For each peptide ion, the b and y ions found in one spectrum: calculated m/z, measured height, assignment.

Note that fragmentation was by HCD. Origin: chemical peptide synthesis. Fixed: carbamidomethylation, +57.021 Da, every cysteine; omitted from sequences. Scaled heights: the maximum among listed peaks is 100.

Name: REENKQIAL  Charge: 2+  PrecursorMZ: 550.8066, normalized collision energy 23
mz=132.10 int=1 y(1)
mz=203.14 int=8 y(2)
mz=286.15 int=2 b(2)
mz=316.22 int=8 y(3)
mz=329.17 int=1 b(5)(2+)
mz=393.20 int=8 b(6)(2+)
mz=415.19 int=7 b(3)
mz=444.28 int=4 y(4)
mz=449.74 int=97 b(7)(2+)
mz=485.26 int=100 b(8)(2+)
mz=529.24 int=9 b(4)
mz=657.33 int=24 b(5)
mz=686.42 int=3 y(6)
mz=785.39 int=18 b(6)
mz=898.47 int=7 b(7)

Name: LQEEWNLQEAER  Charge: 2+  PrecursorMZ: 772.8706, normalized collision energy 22
mz=175.12 int=13 y(1)
mz=242.15 int=100 b(2)
mz=304.16 int=11 y(2)
mz=371.19 int=30 b(3)
mz=373.20 int=1 y(6)(2+)
mz=375.20 int=20 y(3)
mz=500.24 int=27 b(4)
mz=504.24 int=28 y(4)
mz=523.26 int=2 y(8)(2+)
mz=587.78 int=1 y(9)(2+)
mz=632.30 int=40 y(5)
mz=652.30 int=7 y(10)(2+)
mz=686.31 int=13 b(5)
mz=716.33 int=13 y(11)(2+)
mz=745.38 int=22 y(6)
mz=800.36 int=7 b(6)
mz=859.43 int=36 y(7)
mz=913.44 int=8 b(7)
mz=1041.50 int=4 b(8)
mz=1045.51 int=31 y(8)
mz=1170.54 int=3 b(9)
mz=1174.55 int=20 y(9)
mz=1241.58 int=2 b(10)
mz=1303.59 int=56 y(10)
mz=1370.62 int=2 b(11)
mz=1431.65 int=1 y(11)

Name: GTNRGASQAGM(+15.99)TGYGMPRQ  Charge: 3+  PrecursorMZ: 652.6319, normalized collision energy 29
mz=147.08 int=14 y(1)
mz=159.08 int=6 b(2)
mz=303.18 int=3 y(2)
mz=376.18 int=4 y(6)(2+)
mz=386.69 int=4 b(8)(2+)
mz=400.23 int=67 y(3)
mz=404.69 int=3 y(7)(2+)
mz=422.21 int=7 b(9)(2+)
mz=429.22 int=4 b(4)
mz=450.72 int=12 b(10)(2+)
mz=455.22 int=3 y(8)(2+)
mz=486.24 int=3 b(5)
mz=524.24 int=9 b(11)(2+)
mz=531.27 int=18 y(4)
mz=557.28 int=14 b(6)
mz=588.29 int=100 y(5)
mz=592.76 int=3 y(11)(2+)
mz=603.27 int=5 b(13)(2+)
mz=644.31 int=12 b(7)
mz=751.36 int=54 y(6)
mz=772.37 int=39 b(8)
mz=808.38 int=79 y(7)
mz=843.41 int=34 b(9)
mz=900.43 int=43 b(10)
mz=909.42 int=62 y(8)
mz=1047.46 int=12 b(11)
mz=1056.46 int=5 y(9)
mz=1113.48 int=11 y(10)
mz=1184.52 int=6 y(11)
mz=1205.53 int=7 b(13)

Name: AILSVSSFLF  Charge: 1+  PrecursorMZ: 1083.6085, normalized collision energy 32
mz=166.09 int=6 y(1)
mz=185.13 int=100 b(2)
mz=279.17 int=20 y(2)
mz=298.21 int=54 b(3)
mz=385.24 int=48 b(4)
mz=484.31 int=12 b(5)
mz=571.34 int=8 b(6)
mz=805.45 int=5 b(8)
mz=918.53 int=3 b(9)

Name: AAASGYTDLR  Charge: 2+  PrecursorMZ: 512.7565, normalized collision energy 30
mz=143.08 int=75 b(2)
mz=175.12 int=5 y(1)
mz=214.12 int=25 b(3)
mz=288.20 int=49 y(2)
mz=301.15 int=8 b(4)
mz=334.17 int=2 y(5)(2+)
mz=358.17 int=3 b(5)
mz=362.68 int=1 y(6)(2+)
mz=403.23 int=6 y(3)
mz=406.20 int=8 y(7)(2+)
mz=441.72 int=6 y(8)(2+)
mz=477.24 int=1 y(9)(2+)
mz=504.28 int=28 y(4)
mz=521.24 int=1 b(6)
mz=667.34 int=24 y(5)
mz=724.36 int=78 y(6)
mz=811.39 int=100 y(7)
mz=882.43 int=71 y(8)
mz=953.47 int=5 y(9)

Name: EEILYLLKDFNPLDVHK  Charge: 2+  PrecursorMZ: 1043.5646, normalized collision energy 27
mz=147.11 int=46 y(1)
mz=259.09 int=44 b(2)
mz=284.17 int=100 y(2)
mz=372.18 int=29 b(3)
mz=383.24 int=54 y(3)
mz=485.26 int=38 b(4)
mz=485.26 int=38 y(8)(2+)
mz=648.32 int=56 b(5)
mz=708.40 int=54 y(6)
mz=761.41 int=55 b(6)
mz=970.51 int=35 b(16)(2+)
mz=1084.54 int=54 y(9)
mz=1212.64 int=94 y(10)
mz=1325.72 int=85 y(11)
mz=1438.81 int=36 y(12)
mz=1601.87 int=38 y(13)
mz=1802.96 int=30 b(15)

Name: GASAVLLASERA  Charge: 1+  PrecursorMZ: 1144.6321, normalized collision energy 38
mz=129.07 int=5 b(2)
mz=216.10 int=26 b(3)
mz=246.16 int=42 y(2)
mz=287.14 int=85 b(4)
mz=375.20 int=8 y(3)
mz=386.20 int=100 b(5)
mz=462.23 int=10 y(4)
mz=499.29 int=46 b(6)
mz=533.27 int=7 y(5)
mz=612.37 int=12 b(7)
mz=646.35 int=7 y(6)
mz=1055.58 int=13 b(11)

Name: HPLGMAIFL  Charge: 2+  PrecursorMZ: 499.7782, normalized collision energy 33
mz=132.10 int=42 y(1)
mz=235.12 int=49 b(2)
mz=279.17 int=82 y(2)
mz=304.15 int=2 b(6)(2+)
mz=348.20 int=6 b(3)
mz=405.22 int=5 b(4)
mz=536.26 int=13 b(5)
mz=607.30 int=100 b(6)
mz=720.39 int=95 b(7)
mz=867.45 int=15 b(8)

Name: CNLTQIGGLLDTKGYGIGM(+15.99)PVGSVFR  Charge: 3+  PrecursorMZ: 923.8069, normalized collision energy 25
mz=175.12 int=20 y(1)
mz=275.08 int=100 b(2)
mz=388.16 int=73 b(3)
mz=489.21 int=37 b(4)
mz=565.31 int=14 y(5)
mz=617.27 int=30 b(5)
mz=730.36 int=35 b(6)
mz=742.39 int=10 y(14)(2+)
mz=761.43 int=55 y(7)
mz=792.91 int=19 y(15)(2+)
mz=850.43 int=21 y(16)(2+)
mz=906.97 int=19 y(17)(2+)
mz=908.47 int=23 y(8)
mz=965.49 int=35 y(9)
mz=992.02 int=28 y(19)(2+)
mz=1020.53 int=95 y(20)(2+)
mz=1077.07 int=55 y(21)(2+)
mz=1078.57 int=31 y(10)
mz=1135.59 int=21 y(11)
mz=1141.10 int=21 y(22)(2+)
mz=1355.68 int=17 y(13)